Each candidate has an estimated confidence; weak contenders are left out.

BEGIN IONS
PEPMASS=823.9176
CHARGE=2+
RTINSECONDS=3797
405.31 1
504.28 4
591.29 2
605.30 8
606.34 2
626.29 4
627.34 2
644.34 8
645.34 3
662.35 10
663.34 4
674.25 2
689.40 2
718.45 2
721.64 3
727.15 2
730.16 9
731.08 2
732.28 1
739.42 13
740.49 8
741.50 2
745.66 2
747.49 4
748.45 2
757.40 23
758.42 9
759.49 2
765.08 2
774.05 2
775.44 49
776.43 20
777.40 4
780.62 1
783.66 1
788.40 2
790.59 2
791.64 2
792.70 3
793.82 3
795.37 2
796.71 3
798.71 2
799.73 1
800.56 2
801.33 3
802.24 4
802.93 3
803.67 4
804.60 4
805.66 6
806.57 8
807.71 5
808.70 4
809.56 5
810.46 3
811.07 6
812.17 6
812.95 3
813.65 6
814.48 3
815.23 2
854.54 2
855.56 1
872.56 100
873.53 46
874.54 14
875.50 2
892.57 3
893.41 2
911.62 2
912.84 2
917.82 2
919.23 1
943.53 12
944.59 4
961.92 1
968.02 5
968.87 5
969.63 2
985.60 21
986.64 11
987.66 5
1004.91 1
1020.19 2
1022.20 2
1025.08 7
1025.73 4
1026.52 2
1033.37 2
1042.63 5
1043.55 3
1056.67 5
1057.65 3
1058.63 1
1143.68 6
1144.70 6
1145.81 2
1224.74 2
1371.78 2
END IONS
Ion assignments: [(872.56, "y8"), (775.44, "y7 or b7"), (873.53, "y8 isotope"), (757.40, "b7-H2O"), (985.60, "y9"), (986.64, "y9 isotope"), (662.35, "b6"), (730.16, "y13^2+"), (644.34, "b6-H2O"), (605.30, "y5"), (1042.63, "b10"), (1056.67, "y10"), (663.34, "b6 isotope"), (1043.55, "b10 isotope"), (1057.65, "y10 isotope"), (606.34, "y5 isotope"), (1224.74, "b12-H2O"), (591.29, "b5"), (1371.78, "b13"), (405.31, "y3")]
What it could be:
1) STWESALPGLTVEEK - 0.99
Molecular formula: C73H115N17O26 | Explained intensity: 51% | Bonds covered: 7 of 14 | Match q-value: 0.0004 | Stretches of unproven order: S1-T2, W3-S5, P8-L10, T11-V12, E14-K15

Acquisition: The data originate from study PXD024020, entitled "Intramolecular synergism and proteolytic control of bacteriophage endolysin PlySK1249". The study covers Streptococcus agalactiae FSL S3-026 and Streptococcus dysgalactiae subsp. equisimilis SK1249. Digestion protease: trypsin. Fragments were measured at unit resolution, so match them within 0.5 m/z.